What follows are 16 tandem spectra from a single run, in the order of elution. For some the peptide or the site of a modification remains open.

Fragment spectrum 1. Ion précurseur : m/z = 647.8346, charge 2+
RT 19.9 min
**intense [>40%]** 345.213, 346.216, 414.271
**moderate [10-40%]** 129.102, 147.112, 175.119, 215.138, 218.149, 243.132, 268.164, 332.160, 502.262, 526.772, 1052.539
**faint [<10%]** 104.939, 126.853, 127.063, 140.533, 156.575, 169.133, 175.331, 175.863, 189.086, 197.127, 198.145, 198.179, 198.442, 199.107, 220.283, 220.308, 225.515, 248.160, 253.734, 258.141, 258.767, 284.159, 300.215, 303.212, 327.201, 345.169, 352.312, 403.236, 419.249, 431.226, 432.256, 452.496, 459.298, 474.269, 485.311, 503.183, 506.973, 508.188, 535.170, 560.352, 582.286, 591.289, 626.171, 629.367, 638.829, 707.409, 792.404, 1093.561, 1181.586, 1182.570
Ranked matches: {"IESEEFKEKR": "99%"}
Taxon: Homo sapiens
Residues the ladder does not order: S3-E5
Fragment annotation:
mz,ion
175.119,y1
215.138,a2
243.132,b2
303.212,y2
345.213,y5-18^2+
432.256,y3
526.772,y8^2+
560.352,y4
582.286,y9-18^2+
591.289,y9^2+
638.829,parent-18^2+
707.409,y5
1052.539,y8
1181.586,y9

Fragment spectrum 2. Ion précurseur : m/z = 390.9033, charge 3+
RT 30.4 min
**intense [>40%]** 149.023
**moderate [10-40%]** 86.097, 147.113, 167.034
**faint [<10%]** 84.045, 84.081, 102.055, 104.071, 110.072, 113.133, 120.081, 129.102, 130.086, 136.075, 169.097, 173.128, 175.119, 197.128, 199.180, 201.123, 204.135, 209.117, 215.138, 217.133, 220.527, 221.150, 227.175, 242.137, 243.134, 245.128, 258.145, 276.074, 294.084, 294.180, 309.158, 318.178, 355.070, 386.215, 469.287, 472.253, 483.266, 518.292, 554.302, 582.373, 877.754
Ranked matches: {"IRAQLASLNGK": "99%"}
Taxon: Homo sapiens
Residues the ladder does not order: I1-Q4, S7-L8
Fragment annotation:
mz,ion
84.045,imm. Q-17
84.081,imm. K-17
86.097,imm. L/I
129.102,y1-18
130.086,y1-17
147.113,y1
204.135,y2
318.178,y3
469.287,b4
518.292,y5
582.373,b5

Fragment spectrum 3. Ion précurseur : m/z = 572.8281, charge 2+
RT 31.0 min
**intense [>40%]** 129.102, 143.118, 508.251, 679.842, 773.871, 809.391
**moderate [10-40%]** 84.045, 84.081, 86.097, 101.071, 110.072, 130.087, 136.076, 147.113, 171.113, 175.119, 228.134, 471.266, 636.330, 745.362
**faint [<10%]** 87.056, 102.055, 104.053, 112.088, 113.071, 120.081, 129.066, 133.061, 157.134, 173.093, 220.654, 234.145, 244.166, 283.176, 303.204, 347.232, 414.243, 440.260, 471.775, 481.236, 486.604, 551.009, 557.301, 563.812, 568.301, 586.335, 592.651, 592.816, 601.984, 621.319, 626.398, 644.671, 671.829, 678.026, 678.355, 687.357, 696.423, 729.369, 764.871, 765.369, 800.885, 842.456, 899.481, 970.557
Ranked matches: {"VCARGEIIGVK": "90%"}
Taxon: Homo sapiens
Residues the ladder does not order: V1-I7
Fragment annotation:
mz,ion
84.045,imm. E-18
84.081,imm. K-17
86.097,imm. L/I
102.055,imm. E
112.088,imm. R-17
129.102,y1-18
130.087,y1-17
147.113,y1
303.204,y3
729.369,b7
842.456,b8
899.481,b9

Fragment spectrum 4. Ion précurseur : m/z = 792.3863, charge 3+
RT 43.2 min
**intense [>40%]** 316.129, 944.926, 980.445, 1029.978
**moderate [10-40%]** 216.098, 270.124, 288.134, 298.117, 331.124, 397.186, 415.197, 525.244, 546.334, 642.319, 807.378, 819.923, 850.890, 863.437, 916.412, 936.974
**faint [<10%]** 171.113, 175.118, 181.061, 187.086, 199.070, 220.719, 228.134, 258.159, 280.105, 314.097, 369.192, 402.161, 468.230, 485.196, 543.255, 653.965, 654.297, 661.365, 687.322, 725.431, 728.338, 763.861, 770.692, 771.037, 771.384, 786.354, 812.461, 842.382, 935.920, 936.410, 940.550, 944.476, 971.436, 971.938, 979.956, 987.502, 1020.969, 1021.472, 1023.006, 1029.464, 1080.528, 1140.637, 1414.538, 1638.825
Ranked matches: {"SQDATFSPGSEQAEKSPGPIVSR": "99%"}
Taxon: Homo sapiens
Residues the ladder does not order: S1-Q2, P8-Q12, A13-E14, P17-S22
Fragment annotation:
mz,ion
175.118,y1
199.070,b2-17
216.098,b2
314.097,b3-17
331.124,b3
402.161,b4
485.196,b5-18
725.431,y7
812.461,y8
819.923,y16^2+
863.437,y17^2+
936.974,y18^2+
940.550,y9
987.502,y19^2+
1023.006,y20^2+
1080.528,y21^2+
1140.637,y11
1638.825,y16

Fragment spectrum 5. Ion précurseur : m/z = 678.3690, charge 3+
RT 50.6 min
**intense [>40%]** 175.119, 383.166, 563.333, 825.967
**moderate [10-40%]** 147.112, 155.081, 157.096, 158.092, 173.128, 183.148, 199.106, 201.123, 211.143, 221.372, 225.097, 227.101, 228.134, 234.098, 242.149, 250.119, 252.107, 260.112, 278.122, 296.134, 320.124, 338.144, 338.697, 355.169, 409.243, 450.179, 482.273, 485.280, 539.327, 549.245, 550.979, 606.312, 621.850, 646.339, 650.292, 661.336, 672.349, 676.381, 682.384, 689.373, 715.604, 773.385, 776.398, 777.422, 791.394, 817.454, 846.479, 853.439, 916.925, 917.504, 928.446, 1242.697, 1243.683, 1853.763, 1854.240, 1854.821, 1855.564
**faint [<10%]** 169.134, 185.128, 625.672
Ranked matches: {"GTHSPPLTPEVAGLHGPRPL": "90%"}
Taxon: Homo sapiens
Residues the ladder does not order: G1-T2, P5-T8, P9-L14, P17-L20
Fragment annotation:
mz,ion
211.143,y2-18
228.134,VAG internal
242.149,AGL internal
278.122,b3-18
296.134,b3
338.697,y6^2+
355.169,a4
383.166,b4
409.243,PPLT internal
539.327,y5
621.850,y12^2+
625.672,y18^3+
672.349,b7-18
676.381,y6
773.385,b8-18
776.398,b16^2+
791.394,b8
817.454,y16-17^2+
825.967,y16^2+
1242.697,y12

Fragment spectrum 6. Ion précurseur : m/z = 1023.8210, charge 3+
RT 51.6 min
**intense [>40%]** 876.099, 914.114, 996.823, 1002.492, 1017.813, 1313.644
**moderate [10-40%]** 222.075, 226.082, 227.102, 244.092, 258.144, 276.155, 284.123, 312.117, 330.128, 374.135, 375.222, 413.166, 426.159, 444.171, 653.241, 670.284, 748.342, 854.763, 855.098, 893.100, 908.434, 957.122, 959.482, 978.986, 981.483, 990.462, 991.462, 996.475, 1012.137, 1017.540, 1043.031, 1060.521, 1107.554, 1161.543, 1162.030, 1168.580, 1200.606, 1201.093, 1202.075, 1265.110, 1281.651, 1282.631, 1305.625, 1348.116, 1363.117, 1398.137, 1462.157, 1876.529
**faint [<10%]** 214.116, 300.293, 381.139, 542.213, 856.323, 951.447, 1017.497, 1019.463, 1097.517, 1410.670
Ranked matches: {"EAENPEGEEKEAATLEVERPLPM(ox)EVEK": "90%"}
Taxon: Homo sapiens
Residues the ladder does not order: E1-A2, G7-E8, E11-L21, P22-E24
Fragment annotation:
mz,ion
258.144,y2-18
276.155,y2
284.123,PEG internal
312.117,b3-18
330.128,b3
374.135,PM(ox)E internal
375.222,y3
413.166,PEGE internal
426.159,b4-18
444.171,b4
653.241,b6-17
748.342,y6
856.323,b8
957.122,y25^3+
978.986,y17^2+
1017.813,parent-18^3+
1043.031,y18^2+
1107.554,y19^2+
1161.543,b21^2+
1200.606,y21^2+
1201.093,b22-18^2+
1265.110,y22^2+
1313.644,y23^2+
1348.116,b24^2+
1462.157,b26^2+

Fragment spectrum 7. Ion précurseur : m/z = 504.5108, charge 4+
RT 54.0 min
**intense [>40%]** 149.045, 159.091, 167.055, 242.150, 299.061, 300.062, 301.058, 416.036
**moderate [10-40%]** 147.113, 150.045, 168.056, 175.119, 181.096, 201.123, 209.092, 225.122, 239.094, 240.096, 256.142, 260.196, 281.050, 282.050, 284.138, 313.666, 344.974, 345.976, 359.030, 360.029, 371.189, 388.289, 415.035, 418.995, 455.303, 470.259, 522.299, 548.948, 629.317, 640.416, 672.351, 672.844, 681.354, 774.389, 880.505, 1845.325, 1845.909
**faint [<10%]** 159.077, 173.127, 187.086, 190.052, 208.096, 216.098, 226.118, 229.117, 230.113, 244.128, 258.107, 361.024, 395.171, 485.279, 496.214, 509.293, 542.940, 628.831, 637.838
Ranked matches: {"LQEPWSQEHTYLDKLK": "99%"}
Taxon: Homo sapiens
Residues the ladder does not order: L1-Q2, Q7-E8, T10-D13
Fragment annotation:
mz,ion
147.113,y1
159.091,imm. W
225.122,b2-17
242.150,b2
260.196,y2
371.189,b3
388.289,y3
496.214,QEHT internal
509.293,y8^2+
548.948,y13^3+
628.831,y10-18^2+
629.317,y10-17^2+
637.838,y10^2+
672.351,y11-18^2+
672.844,y11-17^2+
681.354,y11^2+
774.389,y12^2+
880.505,y7

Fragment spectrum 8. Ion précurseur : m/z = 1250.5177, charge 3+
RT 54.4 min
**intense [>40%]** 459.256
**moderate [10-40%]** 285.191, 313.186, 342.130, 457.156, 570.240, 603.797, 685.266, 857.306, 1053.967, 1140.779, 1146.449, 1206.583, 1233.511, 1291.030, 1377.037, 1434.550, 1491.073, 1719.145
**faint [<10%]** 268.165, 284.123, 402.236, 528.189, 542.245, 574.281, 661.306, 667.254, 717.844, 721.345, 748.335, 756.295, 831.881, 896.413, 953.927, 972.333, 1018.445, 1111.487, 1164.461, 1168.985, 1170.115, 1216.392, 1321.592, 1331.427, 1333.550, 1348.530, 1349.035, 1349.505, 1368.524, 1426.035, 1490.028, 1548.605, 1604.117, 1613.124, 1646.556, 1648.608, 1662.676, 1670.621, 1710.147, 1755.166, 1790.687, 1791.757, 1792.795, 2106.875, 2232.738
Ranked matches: {"VAAAPDEDLDGDDEDDAEDENNIDNRTNFDGPSAK": "99%"}
Taxon: Homo sapiens
Residues the ladder does not order: V1-A4, N25-N28, P32-K35
Fragment annotation:
mz,ion
284.123,APD internal
285.191,a4
313.186,b4
342.130,PDE internal
402.236,y4
457.156,PDED internal
459.256,y5
570.240,PDEDL internal
574.281,y6
603.797,y11^2+
661.306,y12^2+
685.266,PDEDLD internal
717.844,y13^2+
721.345,y7
831.881,y15^2+
896.413,y16^2+
953.927,y17^2+
1018.445,y18^2+
1053.967,y19^2+
1111.487,y20^2+
1168.985,y21^2+
1206.583,y11
1233.511,y22^2+
1291.030,y23^2+
1321.592,y12
1348.530,y24^2+
1349.035,y24^2+ M+1
1368.524,y25-17^2+
1377.037,y25^2+
1426.035,y26-17^2+
1434.550,y26^2+
1491.073,y27^2+
1548.605,y28^2+
1604.117,y29-18^2+
1613.124,y29^2+
1670.621,y30^2+
1710.147,y31-18^2+
1719.145,y31^2+

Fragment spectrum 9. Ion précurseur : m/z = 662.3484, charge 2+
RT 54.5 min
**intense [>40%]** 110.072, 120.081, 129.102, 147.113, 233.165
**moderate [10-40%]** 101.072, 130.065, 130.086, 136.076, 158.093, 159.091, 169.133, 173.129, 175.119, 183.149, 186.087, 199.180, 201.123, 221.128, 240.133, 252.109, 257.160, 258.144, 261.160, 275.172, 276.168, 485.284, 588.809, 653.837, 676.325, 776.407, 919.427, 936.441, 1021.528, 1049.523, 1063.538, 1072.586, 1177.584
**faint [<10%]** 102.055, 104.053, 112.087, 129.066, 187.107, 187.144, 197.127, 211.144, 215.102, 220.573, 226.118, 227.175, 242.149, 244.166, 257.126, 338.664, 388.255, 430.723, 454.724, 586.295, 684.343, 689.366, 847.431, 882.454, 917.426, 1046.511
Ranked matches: {"FLSDRWMLQK": "99%"}
Taxon: Homo sapiens
Residues the ladder does not order: S3-M7
Fragment annotation:
mz,ion
101.072,imm. Q
104.053,imm. M
112.087,imm. R-17
120.081,imm. F
129.102,y1-18
130.086,y1-17
147.113,y1
159.091,imm. W
173.129,LS-28 internal
201.123,LS internal
233.165,a2
242.149,LQ internal
257.160,y2-18
258.144,y2-17
261.160,b2
275.172,y2
388.255,y3
588.809,y9^2+
653.837,parent-17^2+
936.441,b7
1021.528,a8
1046.511,y8-17
1049.523,b8
1063.538,y8
1177.584,b9

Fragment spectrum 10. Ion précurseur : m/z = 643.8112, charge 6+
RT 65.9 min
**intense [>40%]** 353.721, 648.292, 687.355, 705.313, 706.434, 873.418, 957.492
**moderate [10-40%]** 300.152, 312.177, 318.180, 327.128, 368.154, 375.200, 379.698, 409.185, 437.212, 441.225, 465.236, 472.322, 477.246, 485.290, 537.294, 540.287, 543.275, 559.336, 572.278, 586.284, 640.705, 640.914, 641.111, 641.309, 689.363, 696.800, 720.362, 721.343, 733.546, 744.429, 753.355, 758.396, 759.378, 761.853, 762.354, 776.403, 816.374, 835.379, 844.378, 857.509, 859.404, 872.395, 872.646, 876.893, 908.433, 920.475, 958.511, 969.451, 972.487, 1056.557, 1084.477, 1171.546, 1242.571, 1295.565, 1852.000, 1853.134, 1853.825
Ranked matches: {"ALAVELLDKVNNPDNHAHYTEADDDDFEPHAIIR": "60%"}
Fragment annotation:
mz,ion
353.721,y6^2+
472.322,y4
540.287,y9-18^2+
706.434,y6
872.395,y15^2+

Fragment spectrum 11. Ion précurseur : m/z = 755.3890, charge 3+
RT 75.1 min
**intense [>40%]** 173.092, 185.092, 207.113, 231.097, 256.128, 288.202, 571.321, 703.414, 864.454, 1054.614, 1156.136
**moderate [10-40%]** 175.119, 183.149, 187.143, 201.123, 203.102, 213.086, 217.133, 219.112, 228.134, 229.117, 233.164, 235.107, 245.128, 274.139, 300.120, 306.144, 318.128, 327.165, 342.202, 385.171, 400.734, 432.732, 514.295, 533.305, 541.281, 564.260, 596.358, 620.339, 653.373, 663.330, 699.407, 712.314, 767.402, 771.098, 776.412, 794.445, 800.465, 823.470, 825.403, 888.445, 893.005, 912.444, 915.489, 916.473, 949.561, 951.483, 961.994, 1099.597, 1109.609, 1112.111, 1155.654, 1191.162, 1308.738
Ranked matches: {"IDIFPAKENGDLSPFSGTSLR": "99%"}
Taxon: Homo sapiens
Residues the ladder does not order: I1-D2, P5-L12, G17-S19
Fragment annotation:
mz,ion
175.119,y1
201.123,a2
229.117,b2
288.202,y2
342.202,b3
432.732,y8^2+
533.305,y5
620.339,y6
767.402,y7
864.454,y8
888.445,y17^2+
951.483,y9
961.994,y18^2+
Further peaks fit a co-eluting peptide: TATESFASDPILYRPVAVALDTKGPEIR (4+), giving b2 173.092, b3 274.139, y4 514.295, y5 571.321, y7 800.465, y8 915.489

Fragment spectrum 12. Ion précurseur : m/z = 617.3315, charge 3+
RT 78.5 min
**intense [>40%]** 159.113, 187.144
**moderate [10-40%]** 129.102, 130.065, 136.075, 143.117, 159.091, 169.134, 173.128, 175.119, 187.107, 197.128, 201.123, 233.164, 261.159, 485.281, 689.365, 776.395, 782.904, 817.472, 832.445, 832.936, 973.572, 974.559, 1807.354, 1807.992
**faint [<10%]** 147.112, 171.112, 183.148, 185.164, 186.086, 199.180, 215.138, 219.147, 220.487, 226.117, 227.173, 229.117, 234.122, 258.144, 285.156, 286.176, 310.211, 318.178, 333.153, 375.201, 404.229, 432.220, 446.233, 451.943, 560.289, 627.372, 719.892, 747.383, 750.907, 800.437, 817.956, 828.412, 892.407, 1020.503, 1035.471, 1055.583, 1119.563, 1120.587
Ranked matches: {"SVVANFIVKDLLM(ox)NDR": "90%"}
Taxon: Homo sapiens
Residues the ladder does not order: S1-V2, N5-I7, D10-D15
Fragment annotation:
mz,ion
159.113,a2
175.119,y1
187.107,b2
285.156,VAN internal
286.176,b3
333.153,ANF internal
375.201,NFI internal
432.220,VANF internal
446.233,ANFI internal
560.289,y9^2+
747.383,y12^2+
750.907,y13-64^2+
782.904,y13^2+
800.437,y14-64^2+
828.412,y7-64
832.445,y14^2+
892.407,y7
1020.503,y8
1055.583,b10-18
1119.563,y9

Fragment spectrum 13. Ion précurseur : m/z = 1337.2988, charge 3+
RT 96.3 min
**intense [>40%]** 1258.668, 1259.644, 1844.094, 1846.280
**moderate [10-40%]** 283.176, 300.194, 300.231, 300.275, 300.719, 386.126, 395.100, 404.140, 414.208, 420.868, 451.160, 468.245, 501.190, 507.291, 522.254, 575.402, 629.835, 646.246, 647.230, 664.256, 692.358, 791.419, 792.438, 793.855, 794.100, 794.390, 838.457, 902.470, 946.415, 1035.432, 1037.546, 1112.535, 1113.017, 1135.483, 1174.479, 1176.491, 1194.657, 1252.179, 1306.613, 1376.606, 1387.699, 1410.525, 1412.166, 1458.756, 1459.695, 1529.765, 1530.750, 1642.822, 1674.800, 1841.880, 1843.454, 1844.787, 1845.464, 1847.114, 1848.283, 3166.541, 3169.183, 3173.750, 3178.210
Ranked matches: {"DSSNPYPNFNFNISHQGDYAVLAAEPELQVGIDIM(ox)K": "90%"}
Taxon: Homo sapiens
Residues the ladder does not order: D1-N4, P7-L22, P26-Q29, G31-I32, D33-K36
Fragment annotation:
mz,ion
386.126,b4-18
404.140,b4
468.245,PELQ internal
501.190,b5
522.254,y4
629.835,y11^2+
646.246,b6-18
647.230,b6-17
664.256,b6
692.358,y6
791.419,y7
902.470,y8-17
1194.657,y11-64
1258.668,y11
1376.606,b25^2+
1387.699,y12
1458.756,y13
1529.765,y14
1844.787,b16-18

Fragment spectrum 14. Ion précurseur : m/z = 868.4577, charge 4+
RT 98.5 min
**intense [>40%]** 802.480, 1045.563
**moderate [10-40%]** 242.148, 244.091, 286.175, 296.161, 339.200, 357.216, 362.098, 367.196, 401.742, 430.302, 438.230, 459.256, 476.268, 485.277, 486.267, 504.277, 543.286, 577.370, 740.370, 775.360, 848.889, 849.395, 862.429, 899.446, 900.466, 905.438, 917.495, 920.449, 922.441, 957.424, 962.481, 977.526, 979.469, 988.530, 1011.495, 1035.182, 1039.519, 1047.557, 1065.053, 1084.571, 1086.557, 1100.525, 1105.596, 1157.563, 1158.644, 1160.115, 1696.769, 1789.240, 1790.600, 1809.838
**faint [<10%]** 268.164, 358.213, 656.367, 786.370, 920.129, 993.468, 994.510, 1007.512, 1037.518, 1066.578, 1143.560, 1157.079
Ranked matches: {"TLAAFPAEKESEWKGPFYFILGADPQFGLIK": "90%"}
Taxon: Homo sapiens
Residues the ladder does not order: T1-A3, P6-F19, P25-Q26, G28-K31
Fragment annotation:
mz,ion
242.148,LGA internal
244.091,GAD internal
268.164,b3-18
286.175,b3
339.200,b4-18
357.216,b4
401.742,y7^2+
430.302,y4
459.256,y8^2+
486.267,b5-18
504.277,b5
543.286,PQFGL internal
577.370,y5
802.480,y7
900.466,y8-17
917.495,y8
988.530,y9
1045.563,y10
1100.525,b19^2+
1157.079,b20^2+
1158.644,y11

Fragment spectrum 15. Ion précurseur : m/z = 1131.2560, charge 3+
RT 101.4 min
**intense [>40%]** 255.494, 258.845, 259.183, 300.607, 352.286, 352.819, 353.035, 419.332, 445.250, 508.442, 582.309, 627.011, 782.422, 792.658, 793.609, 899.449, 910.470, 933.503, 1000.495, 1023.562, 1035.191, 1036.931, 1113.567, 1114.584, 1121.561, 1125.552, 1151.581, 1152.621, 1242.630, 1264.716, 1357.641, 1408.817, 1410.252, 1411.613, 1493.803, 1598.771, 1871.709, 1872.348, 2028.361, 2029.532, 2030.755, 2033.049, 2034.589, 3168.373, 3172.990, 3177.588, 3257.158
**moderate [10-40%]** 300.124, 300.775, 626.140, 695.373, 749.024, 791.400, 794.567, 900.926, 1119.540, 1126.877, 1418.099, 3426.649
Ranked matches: {"(pyro)-QELRELFTIEDLQNSVTQLQLQSLHAAQR": "90%"}
Taxon: Homo sapiens
Residues the ladder does not order: Q1-F7, L12-Q13, N14-V16, T17-Q18, L19-Q20, S23-L24, A26-R29
Fragment annotation:
mz,ion
445.250,y4
582.309,y5
782.422,y7
791.400,b13-17^2+
899.449,b7
910.470,y8
1000.495,b8
1023.562,y9
1113.567,b9
1242.630,b10
1264.716,y11
1357.641,b11
1493.803,y13
1598.771,b13

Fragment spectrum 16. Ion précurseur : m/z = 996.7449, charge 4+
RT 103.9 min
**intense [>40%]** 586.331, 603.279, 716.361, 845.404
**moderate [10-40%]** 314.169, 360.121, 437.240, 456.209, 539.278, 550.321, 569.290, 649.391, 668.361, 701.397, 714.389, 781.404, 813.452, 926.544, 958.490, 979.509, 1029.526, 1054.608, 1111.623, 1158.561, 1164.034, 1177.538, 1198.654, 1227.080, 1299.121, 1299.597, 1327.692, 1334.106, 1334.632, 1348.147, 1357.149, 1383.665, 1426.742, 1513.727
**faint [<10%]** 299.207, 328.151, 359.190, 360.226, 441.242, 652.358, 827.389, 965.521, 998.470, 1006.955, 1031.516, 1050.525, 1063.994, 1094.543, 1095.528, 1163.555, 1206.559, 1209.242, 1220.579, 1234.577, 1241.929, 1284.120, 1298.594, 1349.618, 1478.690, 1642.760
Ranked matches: {"IFVGGLNPEATEEKIREYFGEFGEIEAIELPM(ox)DPK": "90%"}
Residues the ladder does not order: I1-F2, G4-N7, P8-E24, P31-M32, D33-K35
Fragment annotation:
mz,ion
314.169,IEA internal
359.190,y3
360.121,PM(ox)D internal
360.226,b3
539.278,y5-64
603.279,y5
701.397,b7
716.361,y6
781.404,y7-64
827.389,y7-18
845.404,y7
958.490,y8
965.521,y9-64
1029.526,y9
1158.561,y10
1209.242,b32^3+
1241.929,y33^3+
1284.120,b23-17^2+
1348.147,b24-18^2+
1357.149,b24^2+
1383.665,y12-17
1513.727,b27^2+

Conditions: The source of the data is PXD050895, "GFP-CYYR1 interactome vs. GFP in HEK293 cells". The sample was taken from Homo sapiens. Sample conditions: strain: HEK293; material: cell lysate; extract: GFP-Trap affinity pull-down. Protein cleavage by trypsin. For these measurements the instrument was Q Exactive HF-X and fragmentation was done by HCD.